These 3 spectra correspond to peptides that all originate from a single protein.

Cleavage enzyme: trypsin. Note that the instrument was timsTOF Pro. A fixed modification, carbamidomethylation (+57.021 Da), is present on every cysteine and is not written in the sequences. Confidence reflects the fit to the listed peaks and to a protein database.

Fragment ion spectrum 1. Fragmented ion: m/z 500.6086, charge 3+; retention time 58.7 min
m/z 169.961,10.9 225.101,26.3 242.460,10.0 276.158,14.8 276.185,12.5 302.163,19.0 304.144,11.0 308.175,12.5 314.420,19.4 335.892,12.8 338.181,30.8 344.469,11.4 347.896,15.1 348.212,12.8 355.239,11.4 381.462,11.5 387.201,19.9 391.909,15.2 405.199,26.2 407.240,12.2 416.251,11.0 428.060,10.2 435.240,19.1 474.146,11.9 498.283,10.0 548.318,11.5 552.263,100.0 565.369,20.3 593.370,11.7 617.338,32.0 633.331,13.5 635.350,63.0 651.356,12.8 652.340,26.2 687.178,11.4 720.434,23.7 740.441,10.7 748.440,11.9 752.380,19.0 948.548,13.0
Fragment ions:
- 276.158: y2
- 338.181: b3
- 405.199: y3
- 407.240: a4
- 435.240: b4
- 548.318: b5
- 552.263: y4
- 617.338: b6-H2O
- 633.331: y5-H2O
- 635.350: b6
- 720.434: a7
- 748.440: b7
- 752.380: y6
- 948.548: b9
ID: LSHPLSLTVFEEK, probability 99%

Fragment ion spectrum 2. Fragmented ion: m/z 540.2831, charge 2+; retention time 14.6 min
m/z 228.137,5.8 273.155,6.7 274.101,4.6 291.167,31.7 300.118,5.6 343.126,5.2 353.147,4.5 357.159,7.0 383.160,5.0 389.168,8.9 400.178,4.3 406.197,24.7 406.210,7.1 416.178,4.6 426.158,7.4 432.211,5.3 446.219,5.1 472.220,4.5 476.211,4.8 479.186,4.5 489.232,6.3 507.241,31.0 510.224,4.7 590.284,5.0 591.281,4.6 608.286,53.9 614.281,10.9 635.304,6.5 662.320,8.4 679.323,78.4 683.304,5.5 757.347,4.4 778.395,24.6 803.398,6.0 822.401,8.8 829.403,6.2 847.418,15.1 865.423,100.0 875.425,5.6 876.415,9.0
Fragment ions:
- 273.155: y3-H2O
- 274.101: int. TDG
- 291.167: y3
- 389.168: y4-NH3
- 406.197: y4
- 489.232: y5-H2O
- 507.241: y5
- 590.284: y6-H2O
- 608.286: y6
- 679.323: y7
- 778.395: y8
- 847.418: y9-H2O
- 865.423: y9
ID: TISVATTDGSK, probability 99%

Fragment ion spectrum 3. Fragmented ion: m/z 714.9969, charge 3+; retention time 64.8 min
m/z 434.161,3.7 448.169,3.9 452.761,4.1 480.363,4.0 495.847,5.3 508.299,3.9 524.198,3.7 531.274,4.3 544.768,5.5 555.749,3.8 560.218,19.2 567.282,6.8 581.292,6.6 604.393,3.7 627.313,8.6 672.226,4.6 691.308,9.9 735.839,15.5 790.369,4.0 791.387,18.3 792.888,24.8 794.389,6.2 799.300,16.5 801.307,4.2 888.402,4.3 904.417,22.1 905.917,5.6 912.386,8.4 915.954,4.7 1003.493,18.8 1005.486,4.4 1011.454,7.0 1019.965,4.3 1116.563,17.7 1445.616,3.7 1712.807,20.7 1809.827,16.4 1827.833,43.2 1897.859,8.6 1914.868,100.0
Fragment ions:
- 531.274: y5
- 560.218: b5
- 627.313: y11++
- 691.308: y6
- 735.839: y13++
- 790.369: y7
- 904.417: y8
- 905.917: y16-NH3++
- 1003.493: y9
- 1005.486: y18-H2O++
- 1116.563: y10
- 1712.807: y15
- 1809.827: y16-H2O
- 1827.833: y16
- 1897.859: y17-NH3
- 1914.868: y17
ID: DLSDEIGCHIVNVCEGPTK, probability 99%

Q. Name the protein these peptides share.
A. Low-density lipoprotein receptor-like (ldlrb, A0A8D0DDB6, Sander lucioperca).

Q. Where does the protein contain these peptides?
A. DLSDEIGCHIVNVCEGPTK (268-286), TISVATTDGSK (504-514), LSHPLSLTVFEEK (612-624).

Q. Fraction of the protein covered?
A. Coverage: 43 of 875 residues, 5%.